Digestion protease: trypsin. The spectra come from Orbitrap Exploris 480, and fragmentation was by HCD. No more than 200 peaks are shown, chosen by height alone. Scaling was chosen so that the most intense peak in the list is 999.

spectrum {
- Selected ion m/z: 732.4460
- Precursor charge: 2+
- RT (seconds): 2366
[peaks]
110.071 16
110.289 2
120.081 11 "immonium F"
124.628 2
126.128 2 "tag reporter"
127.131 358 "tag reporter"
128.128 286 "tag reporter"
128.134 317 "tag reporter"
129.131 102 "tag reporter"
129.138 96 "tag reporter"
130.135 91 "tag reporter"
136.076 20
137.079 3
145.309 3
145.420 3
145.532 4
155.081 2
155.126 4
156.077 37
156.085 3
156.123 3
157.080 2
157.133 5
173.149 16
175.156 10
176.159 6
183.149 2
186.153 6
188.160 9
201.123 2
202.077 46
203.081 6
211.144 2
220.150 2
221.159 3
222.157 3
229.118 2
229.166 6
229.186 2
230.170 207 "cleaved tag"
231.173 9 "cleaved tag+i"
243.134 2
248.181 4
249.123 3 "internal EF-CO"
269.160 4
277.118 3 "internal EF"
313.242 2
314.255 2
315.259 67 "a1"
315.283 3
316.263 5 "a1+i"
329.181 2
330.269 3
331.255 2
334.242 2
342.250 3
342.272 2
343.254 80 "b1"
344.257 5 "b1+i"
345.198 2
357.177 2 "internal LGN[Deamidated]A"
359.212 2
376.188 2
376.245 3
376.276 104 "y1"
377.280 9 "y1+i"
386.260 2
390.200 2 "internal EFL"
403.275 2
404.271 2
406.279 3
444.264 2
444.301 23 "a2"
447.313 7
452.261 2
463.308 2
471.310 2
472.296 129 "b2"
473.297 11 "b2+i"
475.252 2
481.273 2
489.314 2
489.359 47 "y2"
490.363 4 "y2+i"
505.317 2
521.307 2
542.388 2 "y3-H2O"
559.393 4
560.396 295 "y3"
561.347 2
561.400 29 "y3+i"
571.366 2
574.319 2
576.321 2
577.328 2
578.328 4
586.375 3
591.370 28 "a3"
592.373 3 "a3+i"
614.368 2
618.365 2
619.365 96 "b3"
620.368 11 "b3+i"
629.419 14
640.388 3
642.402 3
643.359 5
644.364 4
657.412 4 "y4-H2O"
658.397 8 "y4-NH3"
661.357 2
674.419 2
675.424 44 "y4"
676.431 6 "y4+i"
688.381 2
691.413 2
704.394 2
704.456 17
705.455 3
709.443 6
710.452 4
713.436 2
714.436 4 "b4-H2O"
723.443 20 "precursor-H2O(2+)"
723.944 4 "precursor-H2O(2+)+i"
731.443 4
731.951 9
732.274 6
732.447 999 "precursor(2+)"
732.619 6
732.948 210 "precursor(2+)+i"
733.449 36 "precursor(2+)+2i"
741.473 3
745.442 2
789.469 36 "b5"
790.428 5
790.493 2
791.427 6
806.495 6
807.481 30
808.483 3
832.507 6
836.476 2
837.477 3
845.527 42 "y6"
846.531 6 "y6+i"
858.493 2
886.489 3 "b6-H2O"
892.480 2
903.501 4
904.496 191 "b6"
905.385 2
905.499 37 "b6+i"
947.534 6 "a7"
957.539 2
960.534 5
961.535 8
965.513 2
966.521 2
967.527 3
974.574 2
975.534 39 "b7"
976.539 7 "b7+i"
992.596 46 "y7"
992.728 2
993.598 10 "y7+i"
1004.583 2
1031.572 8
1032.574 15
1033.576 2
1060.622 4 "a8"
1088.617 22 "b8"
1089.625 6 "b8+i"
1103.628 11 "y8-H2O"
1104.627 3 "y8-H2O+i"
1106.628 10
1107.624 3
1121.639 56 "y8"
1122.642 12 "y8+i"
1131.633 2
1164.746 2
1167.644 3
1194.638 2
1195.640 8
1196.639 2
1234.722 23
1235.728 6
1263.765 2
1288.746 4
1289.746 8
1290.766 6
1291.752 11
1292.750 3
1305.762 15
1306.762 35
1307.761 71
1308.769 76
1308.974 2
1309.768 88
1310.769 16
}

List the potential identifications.
[TMT6plex]-IEFLGN[Deamidated]ALK[TMT6plex] (prob. 99%)

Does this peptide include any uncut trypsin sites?
There are none.